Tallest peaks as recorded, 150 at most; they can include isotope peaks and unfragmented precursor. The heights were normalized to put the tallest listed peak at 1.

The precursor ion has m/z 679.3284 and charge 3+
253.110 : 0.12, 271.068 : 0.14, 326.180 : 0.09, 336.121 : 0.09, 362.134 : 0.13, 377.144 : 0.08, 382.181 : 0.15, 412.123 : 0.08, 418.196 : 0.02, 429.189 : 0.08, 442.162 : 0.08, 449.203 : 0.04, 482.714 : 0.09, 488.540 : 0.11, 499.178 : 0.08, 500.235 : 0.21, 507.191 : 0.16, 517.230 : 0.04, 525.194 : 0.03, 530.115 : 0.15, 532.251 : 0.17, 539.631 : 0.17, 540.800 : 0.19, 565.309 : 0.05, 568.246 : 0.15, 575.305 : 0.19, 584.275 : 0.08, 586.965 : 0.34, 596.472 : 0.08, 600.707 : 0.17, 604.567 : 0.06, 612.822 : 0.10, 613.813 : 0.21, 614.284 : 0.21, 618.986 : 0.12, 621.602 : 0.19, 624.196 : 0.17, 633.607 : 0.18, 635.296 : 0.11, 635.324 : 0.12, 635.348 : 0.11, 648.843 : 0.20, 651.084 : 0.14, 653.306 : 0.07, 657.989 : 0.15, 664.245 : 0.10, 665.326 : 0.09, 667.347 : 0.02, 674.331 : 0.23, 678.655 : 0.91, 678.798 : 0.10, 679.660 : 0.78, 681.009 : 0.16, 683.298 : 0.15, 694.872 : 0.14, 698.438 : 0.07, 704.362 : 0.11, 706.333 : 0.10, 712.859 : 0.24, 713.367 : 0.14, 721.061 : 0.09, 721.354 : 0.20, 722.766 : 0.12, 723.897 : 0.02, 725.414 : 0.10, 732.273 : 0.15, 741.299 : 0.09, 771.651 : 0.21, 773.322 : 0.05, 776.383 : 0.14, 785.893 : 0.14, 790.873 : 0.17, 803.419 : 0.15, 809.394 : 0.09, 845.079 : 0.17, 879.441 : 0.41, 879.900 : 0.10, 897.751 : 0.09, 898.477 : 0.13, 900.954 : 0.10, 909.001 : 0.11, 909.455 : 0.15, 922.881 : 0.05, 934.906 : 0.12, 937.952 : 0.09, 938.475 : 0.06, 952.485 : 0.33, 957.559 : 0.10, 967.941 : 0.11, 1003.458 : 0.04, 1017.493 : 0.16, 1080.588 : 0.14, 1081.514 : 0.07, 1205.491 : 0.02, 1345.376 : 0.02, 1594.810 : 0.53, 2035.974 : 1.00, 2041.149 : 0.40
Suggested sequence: YDYGLEAGSKPELIAAMAH
Estimated confidence: near certain, 99%
Modified residues: none; Molecular formula: C91H138N22O29S; Error: -4.3 ppm; Explained intensity: 25%; Bonds covered: 10 of 18; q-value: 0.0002; Protein's organism: Akkermansia muciniphila; Precursor neutral mass: 2034.963 Da; Cleavage: one end was not made by the enzyme
Explained peaks: [(429.189, "y4"), (500.235, "y5"), (952.485, "y9"), (1080.588, "y10"), (540.800, "y10²⁺"), (612.822, "y12²⁺"), (712.859, "y14²⁺"), (1594.810, "y16"), (879.441, "y17²⁺"), (442.162, "b3"), (499.178, "b4"), (741.299, "b6"), (575.305, "y11-H2O²⁺"), (2035.974, "precursor"), (449.203, "int DYGL"), (713.367, "y14²⁺ iso1")]

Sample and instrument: Organism(s): Akkermansia muciniphila ATCC BAA-835. The sample: strain: ATCC BAA-835; treatment: monoculture; medium: BHI base medium; material: cell pellet; time: 24 h. Digestion enzyme: trypsin. Spectra from timsTOF Pro.